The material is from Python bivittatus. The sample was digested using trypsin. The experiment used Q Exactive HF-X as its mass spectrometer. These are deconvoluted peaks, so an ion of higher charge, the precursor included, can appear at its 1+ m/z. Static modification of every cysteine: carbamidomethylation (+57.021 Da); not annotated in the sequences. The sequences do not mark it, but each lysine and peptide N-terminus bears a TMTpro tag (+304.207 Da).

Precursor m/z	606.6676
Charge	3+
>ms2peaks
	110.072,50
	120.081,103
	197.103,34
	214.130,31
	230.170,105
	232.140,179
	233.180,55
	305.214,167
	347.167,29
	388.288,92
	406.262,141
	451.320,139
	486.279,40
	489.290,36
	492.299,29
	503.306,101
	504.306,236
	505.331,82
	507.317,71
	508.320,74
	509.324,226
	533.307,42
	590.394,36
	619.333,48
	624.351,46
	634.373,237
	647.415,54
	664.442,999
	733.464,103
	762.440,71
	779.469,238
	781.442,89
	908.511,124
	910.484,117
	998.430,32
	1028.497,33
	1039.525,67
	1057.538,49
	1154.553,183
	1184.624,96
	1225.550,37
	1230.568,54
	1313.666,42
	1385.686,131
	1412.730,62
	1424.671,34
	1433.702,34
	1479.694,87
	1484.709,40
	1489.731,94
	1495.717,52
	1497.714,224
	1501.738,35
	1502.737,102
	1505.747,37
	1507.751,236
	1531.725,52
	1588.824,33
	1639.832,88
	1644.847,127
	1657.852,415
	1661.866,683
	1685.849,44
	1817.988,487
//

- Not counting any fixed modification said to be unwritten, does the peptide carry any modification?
  The answer is yes: deamidation on N7.

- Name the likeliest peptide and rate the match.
  TVEFEEN(deam)GRK [confident]

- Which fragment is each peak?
  y1 (451.320); y3 (664.442); y4 (779.469); y5 (908.511); y7 (1184.624); y8 (1313.666); y9 (1412.730); b1 (406.262); b2 (505.331); b3 (634.373); b4 (781.442); b5 (910.484); b6 (1039.525); b7 (1154.553); y2-NH3 (590.394); y3-NH3 (647.415); y4-NH3 (762.440); p (1817.988); Imm-F (120.081); intact tag (305.214)

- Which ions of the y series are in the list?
  y1, y3, y4, y5, y7, y8 and y9.

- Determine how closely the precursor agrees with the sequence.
  The m/z calculates to 606.6678, so the error is -0.4 ppm.